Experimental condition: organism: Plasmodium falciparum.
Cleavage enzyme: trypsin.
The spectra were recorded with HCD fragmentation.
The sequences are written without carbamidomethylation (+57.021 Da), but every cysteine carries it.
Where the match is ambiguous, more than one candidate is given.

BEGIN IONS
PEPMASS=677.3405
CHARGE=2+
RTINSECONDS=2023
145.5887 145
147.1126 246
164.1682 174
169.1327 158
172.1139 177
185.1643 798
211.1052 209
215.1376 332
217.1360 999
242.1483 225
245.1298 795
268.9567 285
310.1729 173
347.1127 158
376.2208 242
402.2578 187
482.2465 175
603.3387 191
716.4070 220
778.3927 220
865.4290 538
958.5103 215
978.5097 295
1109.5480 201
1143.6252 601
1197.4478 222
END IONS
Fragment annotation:
  147.1126 y_1
  217.1360 a_2
  245.1298 b_2
  376.2208 y_4
  778.3927 y_8
  865.4290 y_9
  978.5097 y_10
  1109.5480 y_11
Suggested sequence: MLMLSSSLDGTAK (confident, 99%)
Calculated mass: 1352.6680 Da
Error: -1.1 ppm
Explained intensity: 43%
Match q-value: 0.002
Precursor neutral mass: 1352.666 Da
Stretches of unproven order: M1-L2, S6-D9, G10-A12